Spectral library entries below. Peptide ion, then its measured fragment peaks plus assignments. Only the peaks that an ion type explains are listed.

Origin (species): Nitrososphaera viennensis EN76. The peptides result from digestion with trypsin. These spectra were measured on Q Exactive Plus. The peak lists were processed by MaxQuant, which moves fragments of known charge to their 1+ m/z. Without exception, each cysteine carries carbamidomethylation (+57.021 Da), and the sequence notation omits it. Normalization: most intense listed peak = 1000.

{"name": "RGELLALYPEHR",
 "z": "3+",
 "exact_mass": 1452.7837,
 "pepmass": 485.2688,
 "mz": [102.054,110.072,136.076,175.119,312.178,456.253,538.273,569.340,640.375,701.338,725.462,753.459],
 "intensity": [38,56,1000,200,209,45,746,71,377,98,70,309],
 "annotation": ["imm E","imm H","imm Y","y(1)","y(2)","b(4)","y(4)","b(5)","b(6)","y(5)","a(7)","b(7)"]}
Estimated confidence: very high

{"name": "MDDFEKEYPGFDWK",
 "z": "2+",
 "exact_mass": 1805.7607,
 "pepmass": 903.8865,
 "mz": [129.102,130.086,136.076,147.113,159.092,219.081,235.107,247.074,263.105,316.166,333.192,362.102,417.177,448.221,603.255,638.213,652.310,731.356,749.362,877.342,895.353,912.421,1041.481,1058.416,1169.568,1474.574],
 "intensity": [561,176,76,386,557,40,84,141,41,66,894,641,225,68,60,61,124,48,1000,168,248,336,92,354,221,77],
 "annotation": ["y(1)-H2O","y(1)-NH3","imm Y","y(1)","imm W","a(2)","int. DF-CO","b(2)","int. DF","y(2)-NH3","y(2)","b(3)","int. PGFD","y(3)","int. PGFDW","b(5)","y(5)","y(6)-H2O","y(6)","b(7)-H2O","b(7)","y(7)","y(8)","b(8)","y(9)","b(12)"]}
Estimated confidence: very high

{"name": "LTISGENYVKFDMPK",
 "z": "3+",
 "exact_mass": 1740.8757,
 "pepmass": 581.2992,
 "mz": [120.081,129.102,136.076,145.061,147.113,173.128,187.072,187.144,197.128,201.124,215.139,226.155,244.094,244.165,274.103,278.116,375.205,388.146,522.237,637.301,764.387,765.401,864.465,1027.526,1141.557,1414.670],
 "intensity": [43,287,201,28,159,107,46,1000,132,57,430,133,24,630,57,39,196,26,38,126,55,250,180,50,43,382],
 "annotation": ["imm F","y(1)-H2O","imm Y","int. SG","y(1)","int. IS-CO","int. GE","a(2)","b(2)-H2O","int. IS","b(2)","y(2)-H2O","int. EN","y(2)","int. SGE","int. NY","y(3)","int. SGEN","int. KFDM","y(5)","y(13)++","y(6)","y(7)","y(8)","y(9)","y(12)"]}
Estimated confidence: very high